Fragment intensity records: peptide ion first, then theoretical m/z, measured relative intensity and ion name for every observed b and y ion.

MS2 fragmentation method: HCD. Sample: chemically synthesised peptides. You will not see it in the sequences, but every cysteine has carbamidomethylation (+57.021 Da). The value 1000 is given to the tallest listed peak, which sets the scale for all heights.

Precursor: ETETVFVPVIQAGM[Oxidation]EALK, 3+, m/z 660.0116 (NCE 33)
<pre>
147.1128: 343 "y1"
231.0975: 299 "b2"
260.1969: 206 "y2"
331.2340: 184 "y3"
432.2182: 77 "y8++"
460.2766: 73 "y4"
461.1878: 69 "b4"
488.7602: 85 "y9++"
560.2562: 193 "b5"
586.8208: 392 "y11++"
607.3120: 63 "y5"
664.3334: 711 "y6"
707.3246: 276 "b6"
735.3705: 1000 "y7"
806.3931: 193 "b7"
863.4291: 594 "y8"
976.5132: 659 "y9"
1075.5817: 149 "y10"
1172.6344: 364 "y11"
</pre>

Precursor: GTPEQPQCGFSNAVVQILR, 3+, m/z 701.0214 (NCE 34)
<pre>
159.0764: 81 "b2"
175.1190: 344 "y1"
256.1292: 32 "b3"
288.2030: 150 "y2"
385.1718: 50 "b4"
401.2871: 166 "y3"
513.2303: 100 "b5"
529.3456: 334 "y4"
628.4141: 1000 "y5"
727.4825: 571 "y6"
794.9169: 131 "y14++"
798.5196: 271 "y7"
898.3723: 38 "b8"
912.5625: 196 "y8"
999.5945: 277 "y9"
1203.6844: 156 "y11"
1363.7151: 161 "y12"
</pre>

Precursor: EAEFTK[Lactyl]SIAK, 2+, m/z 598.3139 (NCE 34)
<pre>
147.1128: 1000 "y1"
201.0870: 255 "b2"
218.1499: 312 "y2"
360.2185: 72 "y6++"
418.2660: 397 "y4"
433.2005: 335 "b7++"
433.7527: 90 "y7++"
477.1980: 250 "b4"
618.3821: 355 "y5"
719.4298: 660 "y6"
866.4982: 511 "y7"
995.5408: 181 "y8"
</pre>

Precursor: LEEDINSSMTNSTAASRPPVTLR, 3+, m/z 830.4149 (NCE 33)
<pre>
175.1190: 156 "y1"
243.1339: 385 "b2"
288.2030: 23 "y2"
372.1765: 49 "b3"
389.2507: 15 "y3"
487.2035: 207 "b4"
498.8011: 9 "y9++"
534.3196: 20 "y10++"
584.8435: 19 "y11++"
600.2875: 26 "b5"
628.3595: 46 "y12++"
682.4246: 144 "y6"
685.3810: 69 "y13++"
735.9048: 176 "y14++"
801.4250: 198 "y15++"
844.9410: 360 "y16++"
888.4571: 493 "y17++"
945.4785: 1000 "y18++"
1002.0206: 240 "y19++"
1059.5341: 260 "y20++"
1124.0553: 321 "y21++"
1188.5767: 48 "y22++"
</pre>

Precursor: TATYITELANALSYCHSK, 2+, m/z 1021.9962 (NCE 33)
<pre>
147.1128: 271 "y1"
173.0921: 534 "b2"
234.1448: 136 "y2"
274.1397: 557 "b3"
371.2037: 396 "y3"
437.2031: 224 "b4"
531.2344: 287 "y4"
694.2977: 264 "y5"
781.3298: 668 "y6"
894.4138: 412 "y7"
965.4509: 243 "y8"
1079.4939: 442 "y9"
1150.5310: 626 "y10"
1263.6150: 419 "y11"
1392.6576: 278 "y12"
1493.7053: 1000 "y13"
1606.7894: 183 "y14"
</pre>

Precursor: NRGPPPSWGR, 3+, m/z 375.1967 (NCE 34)
<pre>
164.5900: 37 "b3++"
175.1190: 203 "y1"
213.1164: 53 "b4++"
232.1404: 57 "y2"
253.1295: 20 "y4++"
261.6428: 34 "b5++"
271.1513: 107 "b2"
328.1728: 1000 "b3"
418.2197: 77 "y3"
425.2256: 120 "b4"
505.2518: 187 "y4"
522.2783: 14 "b5"
602.3045: 294 "y5"
699.3573: 31 "y6"
</pre>

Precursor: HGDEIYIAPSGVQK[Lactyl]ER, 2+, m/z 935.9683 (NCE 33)
<pre>
175.1190: 596 "y1"
195.0876: 206 "b2"
310.1146: 199 "b3"
439.1572: 544 "b4"
552.2413: 413 "b5"
715.3046: 399 "b6"
788.4261: 73 "y6"
828.3887: 230 "b7"
875.4581: 73 "y7"
899.4258: 257 "b8"
972.5109: 1000 "y8"
1043.5480: 970 "y9"
1156.6321: 504 "y10"
1319.6954: 718 "y11"
1432.7794: 196 "y12"
1733.8705: 226 "y15"
</pre>

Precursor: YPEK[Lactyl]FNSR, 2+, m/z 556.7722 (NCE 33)
<pre>
175.1190: 48 "y1"
261.1234: 57 "b2"
262.1510: 23 "y2"
362.1928: 13 "y5++"
369.1789: 9 "b5++"
376.1939: 66 "y3"
390.1660: 26 "b3"
426.2003: 4 "b6++"
426.7141: 13 "y6++"
475.2405: 1000 "y7++"
523.2623: 237 "y4"
590.2820: 16 "b4"
723.3784: 323 "y5"
737.3505: 3 "b5"
851.3934: 6 "b6"
852.4210: 489 "y6"
949.4738: 289 "y7"
</pre>

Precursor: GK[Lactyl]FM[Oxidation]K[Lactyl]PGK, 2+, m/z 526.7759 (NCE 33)
<pre>
147.1128: 347 "y1"
204.1343: 152 "y2"
251.1552: 37 "y4++"
258.1448: 562 "b2"
301.1870: 1000 "y3"
398.2071: 46 "y6++"
405.2133: 169 "b3"
498.2652: 54 "y7++"
501.3031: 344 "y4"
552.2487: 39 "b4"
648.3385: 245 "y5"
752.3647: 23 "b5"
795.4069: 819 "y6"
</pre>

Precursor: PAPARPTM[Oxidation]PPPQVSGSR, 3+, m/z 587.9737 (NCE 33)
<pre>
169.0972: 303 "b2"
175.1190: 74 "y1"
262.1510: 10 "y2"
319.1725: 12 "y3"
365.6957: 37 "y7++"
406.2045: 65 "y4"
414.2221: 146 "y8++"
419.7156: 88 "b8++"
462.7485: 201 "y9++"
468.2420: 22 "b9++"
505.2729: 80 "y5"
590.3409: 78 "b6"
633.3315: 47 "y6"
635.3165: 13 "y12++"
713.3670: 22 "y13++"
730.3842: 301 "y7"
748.8856: 28 "y14++"
797.4119: 1000 "y15++"
827.4370: 183 "y8"
832.9305: 190 "y16++"
838.4240: 102 "b8"
924.4897: 187 "y9"
1269.6256: 25 "y12"
</pre>

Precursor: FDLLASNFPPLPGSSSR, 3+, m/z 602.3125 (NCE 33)
<pre>
175.1190: 369 "y1"
263.1026: 154 "b2"
295.6483: 410 "y6++"
376.1867: 214 "b3"
449.2431: 528 "y9++"
489.2708: 56 "b4"
493.2365: 265 "y5"
590.2892: 1000 "y6"
703.3734: 62 "y7"
761.3828: 91 "b7"
800.4261: 474 "y8"
897.4789: 386 "y9"
908.4512: 150 "b8"
</pre>

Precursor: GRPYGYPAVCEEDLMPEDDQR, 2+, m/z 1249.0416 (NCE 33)
<pre>
175.1190: 214 "y1"
214.1299: 96 "b2"
303.1775: 1000 "y2"
418.2045: 140 "y3"
1003.4513: 294 "y8"
1250.5623: 98 "b11"
1494.6318: 293 "b13"
1738.7563: 91 "b15"
</pre>